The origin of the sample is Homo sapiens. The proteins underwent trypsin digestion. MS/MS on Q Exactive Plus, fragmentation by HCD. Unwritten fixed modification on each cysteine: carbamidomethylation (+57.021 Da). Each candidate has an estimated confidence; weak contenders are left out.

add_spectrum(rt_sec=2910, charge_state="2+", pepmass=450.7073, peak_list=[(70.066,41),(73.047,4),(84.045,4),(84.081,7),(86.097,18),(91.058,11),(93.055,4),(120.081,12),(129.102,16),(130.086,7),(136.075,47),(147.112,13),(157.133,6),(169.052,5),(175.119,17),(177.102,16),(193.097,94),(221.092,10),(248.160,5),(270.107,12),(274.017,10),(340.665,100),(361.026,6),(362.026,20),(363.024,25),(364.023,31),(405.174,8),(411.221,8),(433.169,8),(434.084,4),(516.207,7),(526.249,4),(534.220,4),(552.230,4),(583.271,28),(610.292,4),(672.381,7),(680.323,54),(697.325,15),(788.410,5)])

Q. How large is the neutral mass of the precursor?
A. The neutral mass is 899.400 Da, from (m/z − 1.00728) × 2.

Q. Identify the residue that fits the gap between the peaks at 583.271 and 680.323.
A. It works out to 97.052, which fits proline (P) (residue mass 97.053).

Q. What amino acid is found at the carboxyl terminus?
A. Lysine (K)

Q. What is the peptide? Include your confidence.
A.
  GYPGDYTK, probability 0.99

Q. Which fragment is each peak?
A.
70.066 → immonium P
84.081 → immonium K-NH3
129.102 → y1-H2O
130.086 → y1-NH3
136.075 → immonium Y
147.112 → y1
193.097 → a2
221.092 → b2
248.160 → y2
270.107 → internal PGD
340.665 → y6++
411.221 → y3
433.169 → internal YPGD
526.249 → y4
534.220 → internal PGDYT
583.271 → y5
680.323 → y6

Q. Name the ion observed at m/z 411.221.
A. The annotation at m/z 411.221 is y3, which stands for the last 3 residues (YTK), charge 1+.